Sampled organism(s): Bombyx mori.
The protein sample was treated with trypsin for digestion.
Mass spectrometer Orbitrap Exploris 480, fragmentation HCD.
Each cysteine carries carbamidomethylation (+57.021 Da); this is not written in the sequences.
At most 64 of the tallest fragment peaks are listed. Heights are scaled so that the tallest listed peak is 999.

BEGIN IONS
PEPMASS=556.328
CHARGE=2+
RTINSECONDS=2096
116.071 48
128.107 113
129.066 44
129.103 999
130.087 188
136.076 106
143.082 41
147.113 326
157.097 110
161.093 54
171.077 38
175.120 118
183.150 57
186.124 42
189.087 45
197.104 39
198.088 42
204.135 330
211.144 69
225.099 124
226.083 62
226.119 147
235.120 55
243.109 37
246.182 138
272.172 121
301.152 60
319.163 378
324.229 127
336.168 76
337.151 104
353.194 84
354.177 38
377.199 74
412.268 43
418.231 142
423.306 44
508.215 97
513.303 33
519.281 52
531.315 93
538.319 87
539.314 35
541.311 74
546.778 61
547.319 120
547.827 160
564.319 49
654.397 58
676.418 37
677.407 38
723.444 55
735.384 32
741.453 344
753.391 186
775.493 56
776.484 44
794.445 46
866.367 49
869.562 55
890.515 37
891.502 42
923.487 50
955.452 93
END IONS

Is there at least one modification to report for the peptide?
Yes. Reportable: deamidation on N8.

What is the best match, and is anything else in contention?
QNKPILVN[Deamidated]GK
Probability correct: 99%
Next best: n/a

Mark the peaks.
y1-H2O (129.103), y3 (319.163), y7 (741.453), y2 (204.135), y1 (147.113), y1-NH3 (130.087), y4 (418.231), int(PIL) (324.229), b2-H2O (225.099), p-H2O^2 (547.319), y5 (531.315), b3-H2O (353.194), b2-NH3 (226.083), y3-H2O (301.152), b5-NH3 (564.319), b8-NH3 (891.502), y2-H2O (186.124), b3-NH3 (354.177), b6-H2O (676.418), b2 (243.109), b8-H2O (890.515)

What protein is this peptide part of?
Glucose-6-phosphate isomerase (778462, Q2F5I6), residues 111 to 120.